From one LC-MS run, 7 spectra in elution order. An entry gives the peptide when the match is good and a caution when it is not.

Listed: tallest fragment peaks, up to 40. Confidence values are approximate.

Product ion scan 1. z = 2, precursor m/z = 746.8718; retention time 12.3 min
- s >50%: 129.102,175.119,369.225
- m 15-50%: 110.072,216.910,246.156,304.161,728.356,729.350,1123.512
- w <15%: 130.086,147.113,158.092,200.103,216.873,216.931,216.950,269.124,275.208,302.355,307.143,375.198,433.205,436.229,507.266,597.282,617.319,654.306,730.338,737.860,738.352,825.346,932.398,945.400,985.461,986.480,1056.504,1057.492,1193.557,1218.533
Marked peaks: -
Proposed peptide: unknown

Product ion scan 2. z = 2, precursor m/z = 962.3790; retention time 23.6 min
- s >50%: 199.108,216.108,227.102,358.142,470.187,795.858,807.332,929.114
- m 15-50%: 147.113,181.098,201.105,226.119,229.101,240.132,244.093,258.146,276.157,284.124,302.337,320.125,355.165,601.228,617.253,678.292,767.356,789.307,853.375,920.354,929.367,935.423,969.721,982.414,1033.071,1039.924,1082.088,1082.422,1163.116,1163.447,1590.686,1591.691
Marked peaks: -
Proposed peptide: unknown

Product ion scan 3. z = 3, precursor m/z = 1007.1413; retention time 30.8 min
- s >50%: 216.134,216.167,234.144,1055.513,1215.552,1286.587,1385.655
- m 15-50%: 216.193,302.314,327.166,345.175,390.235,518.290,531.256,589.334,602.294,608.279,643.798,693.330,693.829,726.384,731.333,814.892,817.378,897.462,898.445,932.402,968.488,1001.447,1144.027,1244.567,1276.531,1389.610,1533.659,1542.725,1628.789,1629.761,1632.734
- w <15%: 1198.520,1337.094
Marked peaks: -
Proposed peptide: unassigned
A peptide near this m/z would explain some peaks: SKEWAESNNTEISGVVAC[Carbamidomethyl]SAGNHAQGVSK (3+, m/z 1006.47): 216.134 is b2 | 234.144 is y2 | 345.175 is b3 | 390.235 is y4 | 518.290 is y5 | 531.256 is b4 | 589.334 is y6 | 602.294 is b5 | 726.384 is y7 | 731.333 is b6 | 968.488 is y10 | 1215.552 is y12 | 1286.587 is y13 | 1385.655 is y14 | 1628.789 is y17

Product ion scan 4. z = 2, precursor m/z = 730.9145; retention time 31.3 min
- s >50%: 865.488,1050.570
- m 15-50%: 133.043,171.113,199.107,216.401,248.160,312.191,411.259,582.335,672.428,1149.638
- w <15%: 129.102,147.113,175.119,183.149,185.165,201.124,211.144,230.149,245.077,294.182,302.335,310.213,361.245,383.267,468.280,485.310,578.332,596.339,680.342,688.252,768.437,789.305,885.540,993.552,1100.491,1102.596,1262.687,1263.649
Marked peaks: -
Proposed peptide: no peptide assigned
A peptide near this m/z would explain some peaks: TPC[Carbamidomethyl]GC[Carbamidomethyl]NVPTLITK (2+, m/z 730.86): 147.113 is y1 | 199.107 is b2 | 248.160 is y2 | 361.245 is y3 | 672.428 is y6 | 789.305 is b7 | 885.540 is y8 | 1100.491 is b10 | 1102.596 is y10

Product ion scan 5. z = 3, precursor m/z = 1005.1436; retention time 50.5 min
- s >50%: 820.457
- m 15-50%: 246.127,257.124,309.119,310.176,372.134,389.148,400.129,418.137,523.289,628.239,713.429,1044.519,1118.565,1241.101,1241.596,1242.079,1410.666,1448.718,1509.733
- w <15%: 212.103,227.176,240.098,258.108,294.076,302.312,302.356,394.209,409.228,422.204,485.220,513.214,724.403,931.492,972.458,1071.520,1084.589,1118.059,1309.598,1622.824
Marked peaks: -
Proposed peptide: not identified

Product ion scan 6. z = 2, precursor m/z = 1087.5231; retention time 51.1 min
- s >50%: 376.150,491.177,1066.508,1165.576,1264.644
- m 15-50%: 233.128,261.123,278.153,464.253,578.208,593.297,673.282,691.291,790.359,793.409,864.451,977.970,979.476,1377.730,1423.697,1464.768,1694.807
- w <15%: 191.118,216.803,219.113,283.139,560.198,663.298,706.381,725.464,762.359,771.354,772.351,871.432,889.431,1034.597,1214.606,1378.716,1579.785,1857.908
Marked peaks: -
Proposed peptide: unassigned

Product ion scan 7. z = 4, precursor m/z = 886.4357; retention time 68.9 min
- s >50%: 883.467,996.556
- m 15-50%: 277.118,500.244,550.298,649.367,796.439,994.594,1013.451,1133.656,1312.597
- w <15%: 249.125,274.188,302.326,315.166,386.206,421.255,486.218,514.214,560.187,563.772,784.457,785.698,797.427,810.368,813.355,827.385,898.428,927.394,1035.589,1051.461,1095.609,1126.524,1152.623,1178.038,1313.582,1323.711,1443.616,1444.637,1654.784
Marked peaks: -
Proposed peptide: none found

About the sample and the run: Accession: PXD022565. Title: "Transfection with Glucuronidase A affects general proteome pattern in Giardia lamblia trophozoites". Organism: Giardia duodenalis assemblage B. Experimental condition: strain: WBC6; material: trophozoites; genotype: wild type (untransfected); medium: modified TYI-S-33. Cleaved with trypsin. MS2 spectra: HCD, acquired on Q Exactive HF.